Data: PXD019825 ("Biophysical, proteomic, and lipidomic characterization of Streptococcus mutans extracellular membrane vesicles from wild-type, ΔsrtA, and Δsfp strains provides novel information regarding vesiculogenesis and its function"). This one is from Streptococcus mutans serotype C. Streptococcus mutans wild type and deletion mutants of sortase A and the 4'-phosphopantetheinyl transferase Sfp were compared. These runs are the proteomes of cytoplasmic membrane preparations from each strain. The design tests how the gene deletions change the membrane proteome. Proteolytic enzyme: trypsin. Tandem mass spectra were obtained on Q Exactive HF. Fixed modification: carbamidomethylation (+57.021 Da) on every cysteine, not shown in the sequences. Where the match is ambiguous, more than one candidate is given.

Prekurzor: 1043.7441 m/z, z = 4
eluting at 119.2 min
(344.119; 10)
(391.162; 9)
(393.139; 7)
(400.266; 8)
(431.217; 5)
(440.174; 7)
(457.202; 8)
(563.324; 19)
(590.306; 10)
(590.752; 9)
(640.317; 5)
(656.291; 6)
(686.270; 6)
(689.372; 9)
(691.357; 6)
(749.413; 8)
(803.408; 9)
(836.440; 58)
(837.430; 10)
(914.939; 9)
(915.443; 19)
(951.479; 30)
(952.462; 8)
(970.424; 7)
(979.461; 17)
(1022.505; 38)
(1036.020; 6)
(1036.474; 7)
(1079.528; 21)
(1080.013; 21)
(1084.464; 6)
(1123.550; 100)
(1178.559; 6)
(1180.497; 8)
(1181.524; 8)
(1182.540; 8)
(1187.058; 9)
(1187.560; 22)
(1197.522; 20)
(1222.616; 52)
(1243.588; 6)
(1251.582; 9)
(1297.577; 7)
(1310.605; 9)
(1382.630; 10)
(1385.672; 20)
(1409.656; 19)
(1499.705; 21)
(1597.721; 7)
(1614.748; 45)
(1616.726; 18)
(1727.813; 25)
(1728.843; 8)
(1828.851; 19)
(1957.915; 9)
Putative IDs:
* LNNDYTPHNQIVNFENTSLETIDNYVTADSWYRPK (high)
PTMs: none
Calculated monoisotopic mass: 4170.9559 Da
Backbone bonds with an ion: 22 of 34
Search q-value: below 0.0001
Species: Streptococcus mutans
Observed mass: 4170.947 Da
Residues the ladder does not order: L1-D4, Y5-Q10, N13-F14, N16-T17, R33-K35
Fragment matches:
(344.119; 10) [int. NND]
(391.162; 9) [int. NFE]
(393.139; 7) [int. NDY]
(400.266; 8) [y3+]
(431.217; 5) [n/a]
(440.174; 7) [b4-NH3+]
(457.202; 8) [b4+]
(563.324; 19) [y4+]
(590.306; 10) [n/a]
(590.752; 9) [b10-NH3++]
(640.317; 5) [n/a]
(656.291; 6) [n/a]
(686.270; 6) [n/a]
(689.372; 9) [int. PHNQIV]
(691.357; 6) [n/a]
(749.413; 8) [y5+]
(803.408; 9) [n/a]
(836.440; 58) [y6+]
(837.430; 10) [n/a]
(914.939; 9) [y15++]
(915.443; 19) [y15++ isotope]
(951.479; 30) [y7+]
(952.462; 8) [n/a]
(970.424; 7) [n/a]
(979.461; 17) [y16++]
(1022.505; 38) [y8+]
(1036.020; 6) [y17++]
(1036.474; 7) [n/a]
(1079.528; 21) [y18++]
(1080.013; 21) [n/a]
(1084.464; 6) [n/a]
(1123.550; 100) [y9+]
(1178.559; 6) [y20-NH3++]
(1180.497; 8) [b10-NH3+]
(1181.524; 8) [n/a]
(1182.540; 8) [n/a]
(1187.058; 9) [y20++]
(1187.560; 22) [y20++ isotope]
(1197.522; 20) [b10+]
(1222.616; 52) [y10+]
(1243.588; 6) [n/a]
(1251.582; 9) [y21++]
(1297.577; 7) [n/a]
(1310.605; 9) [b11+]
(1382.630; 10) [n/a]
(1385.672; 20) [y11+]
(1409.656; 19) [b12+]
(1499.705; 21) [y12+]
(1597.721; 7) [y13-NH3+]
(1614.748; 45) [y13+]
(1616.726; 18) [n/a]
(1727.813; 25) [y14+]
(1728.843; 8) [n/a]
(1828.851; 19) [y15+]
(1957.915; 9) [y16+]